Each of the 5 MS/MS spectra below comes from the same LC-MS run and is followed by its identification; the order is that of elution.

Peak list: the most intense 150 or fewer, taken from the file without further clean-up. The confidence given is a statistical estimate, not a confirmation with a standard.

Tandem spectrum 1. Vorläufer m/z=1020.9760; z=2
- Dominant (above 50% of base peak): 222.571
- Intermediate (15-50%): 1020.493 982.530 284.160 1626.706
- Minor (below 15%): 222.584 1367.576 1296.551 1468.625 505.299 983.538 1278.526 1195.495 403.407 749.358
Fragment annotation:
y4: 505.30
y6: 749.36
y10: 1195.50
y11: 1296.55
y12: 1367.58
y13: 1468.63
y15: 1626.71
y11-H2O: 1278.53
b3-H2O: 284.16
Possible sequences:
1. ITSLGTTATEDSDEDTKEK (confidence 90%)
Error: -0.4 ppm | Bonds covered: 7 of 18 | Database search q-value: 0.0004

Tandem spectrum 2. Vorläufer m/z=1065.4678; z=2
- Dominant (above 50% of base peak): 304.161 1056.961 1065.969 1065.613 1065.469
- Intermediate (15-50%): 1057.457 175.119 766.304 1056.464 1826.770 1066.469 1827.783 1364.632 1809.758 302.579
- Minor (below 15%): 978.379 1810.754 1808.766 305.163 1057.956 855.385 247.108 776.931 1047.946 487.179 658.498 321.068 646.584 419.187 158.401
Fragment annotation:
y1: 175.12
y2: 304.16
y3: 419.19
y6: 766.30
y8: 978.38
y14(2+): 855.39
b11: 1364.63
b15: 1826.77
b15-H2O: 1808.77
b15-NH3: 1809.76
precursor-H2O(2+): 1056.46
precursor-NH3(2+): 1056.96
precursor(2+): 1065.47
y2 isotope: 305.16
precursor-NH3(2+) isotope: 1057.46
precursor-NH3(2+) 2nd isotope: 1057.96
precursor(2+) isotope: 1065.97
precursor(2+) 2nd isotope: 1066.47
b15-NH3 isotope: 1810.75
b15 isotope: 1827.78
Possible sequences:
1. QYETMMVLRPDMSEDER (confidence 90%)
Error: -0.8 ppm | Bonds covered: 6 of 16 | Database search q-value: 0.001

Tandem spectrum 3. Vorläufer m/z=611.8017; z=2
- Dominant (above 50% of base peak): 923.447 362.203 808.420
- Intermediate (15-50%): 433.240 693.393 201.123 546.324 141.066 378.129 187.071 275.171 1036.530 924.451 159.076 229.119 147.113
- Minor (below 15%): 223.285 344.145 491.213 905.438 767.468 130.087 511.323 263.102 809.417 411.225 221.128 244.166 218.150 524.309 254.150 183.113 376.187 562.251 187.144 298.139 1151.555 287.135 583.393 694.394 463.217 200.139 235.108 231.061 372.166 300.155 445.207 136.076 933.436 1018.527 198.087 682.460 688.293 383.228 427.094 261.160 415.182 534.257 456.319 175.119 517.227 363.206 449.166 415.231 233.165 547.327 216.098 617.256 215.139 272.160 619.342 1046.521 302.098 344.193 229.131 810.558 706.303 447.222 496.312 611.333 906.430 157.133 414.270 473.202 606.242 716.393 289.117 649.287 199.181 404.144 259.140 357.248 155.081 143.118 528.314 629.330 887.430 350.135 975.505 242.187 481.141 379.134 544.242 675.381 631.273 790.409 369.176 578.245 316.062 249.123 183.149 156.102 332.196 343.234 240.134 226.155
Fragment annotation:
y1: 147.11
y2: 218.15
y3: 275.17
y4: 362.20
y5: 433.24
y6: 546.32
y7: 693.39
y8: 808.42
y9: 923.45
y10: 1036.53
y11: 1151.56
b2: 187.07
b3: 300.16
b4: 415.18
y1-NH3: 130.09
y2-H2O: 200.14
y2-NH3: 201.12
y4-H2O: 344.19
y5-H2O: 415.23
y6-H2O: 528.31
y7-H2O: 675.38
y8-H2O: 790.41
y9-H2O: 905.44
y10-H2O: 1018.53
a2: 159.08
a3: 272.16
int. ASG-H2O: 198.09
int. ASG: 216.10
int. DI: 229.12
int. DD: 231.06
int. FL-CO: 233.17
int. DF-CO: 235.11
int. FL: 261.16
int. DF: 263.10
int. ASGA: 287.14
int. FLA: 332.20
int. DID: 344.15
int. DFL: 376.19
int. DDF: 378.13
int. DFLA: 447.22
int. IDDF: 491.21
y4 isotope: 363.21
int. DDF isotope: 379.13
y6 isotope: 547.33
y7 isotope: 694.39
y8 isotope: 809.42
y9 isotope: 924.45
Possible sequences:
1. ADIDDFLASGAK (confidence 99%)
Error: +0.9 ppm | Bonds covered: 11 of 11 | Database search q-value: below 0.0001

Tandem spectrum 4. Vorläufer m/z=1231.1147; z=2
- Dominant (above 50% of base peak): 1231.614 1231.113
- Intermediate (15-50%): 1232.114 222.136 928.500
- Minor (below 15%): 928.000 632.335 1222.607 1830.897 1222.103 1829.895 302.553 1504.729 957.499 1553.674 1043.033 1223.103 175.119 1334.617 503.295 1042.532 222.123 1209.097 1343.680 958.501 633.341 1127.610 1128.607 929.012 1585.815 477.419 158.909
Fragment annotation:
y1: 175.12
y5: 503.30
y6: 632.34
y9: 957.50
y11: 1127.61
y13: 1343.68
y15: 1585.82
y17(2+): 928.00
y19(2+): 1042.53
b11: 1334.62
b13: 1504.73
b16: 1829.90
precursor-H2O(2+): 1222.10
precursor-NH3(2+): 1222.61
precursor(2+): 1231.11
y6 isotope: 633.34
y17(2+) isotope: 928.50
y9 isotope: 958.50
y19(2+) isotope: 1043.03
y11 isotope: 1128.61
precursor-NH3(2+) isotope: 1223.10
precursor(2+) isotope: 1231.61
precursor(2+) 2nd isotope: 1232.11
b16 isotope: 1830.90
Possible sequences:
1. FTENDLREISEAVPIDEVAGTR (confidence 90%)
Error: +0.6 ppm | Bonds covered: 9 of 21 | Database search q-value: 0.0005

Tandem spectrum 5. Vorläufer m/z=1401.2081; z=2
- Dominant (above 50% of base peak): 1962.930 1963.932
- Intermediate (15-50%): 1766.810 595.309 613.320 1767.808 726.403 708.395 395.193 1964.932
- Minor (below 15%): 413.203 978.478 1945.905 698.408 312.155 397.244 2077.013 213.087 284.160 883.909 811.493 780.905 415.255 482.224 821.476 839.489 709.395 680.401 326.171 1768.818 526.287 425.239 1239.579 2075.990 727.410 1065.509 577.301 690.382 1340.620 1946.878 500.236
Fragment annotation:
y9: 978.48
y10: 1065.51
y12: 1239.58
y13: 1340.62
y17: 1766.81
y17(2+): 883.91
y19: 1962.93
b3: 326.17
b4: 425.24
b5: 526.29
b6: 613.32
b7: 726.40
b8: 839.49
y19-NH3: 1945.91
b6-H2O: 595.31
b7-H2O: 708.40
b8-H2O: 821.48
a4: 397.24
a7: 698.41
a8: 811.49
int. PD: 213.09
int. PDV: 312.16
int. PDVT: 413.20
int. TSLI: 415.26
int. PDVTS: 500.24
b7-H2O isotope: 709.40
b7 isotope: 727.41
y17 isotope: 1767.81
y17 2nd isotope: 1768.82
y19 isotope: 1963.93
y19 2nd isotope: 1964.93
Possible sequences:
1. LPDVTSLIPVPTNNTSSSPGFSFGNPR (confidence 90%)
Error: -0.5 ppm | Bonds covered: 11 of 26 | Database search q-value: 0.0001

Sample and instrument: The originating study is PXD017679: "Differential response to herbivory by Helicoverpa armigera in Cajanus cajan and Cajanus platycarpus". Biological source: Cajanus cajan. Experimental condition: material: leaf. Peptides were generated by digestion with trypsin. Spectrometer: Q Exactive HF.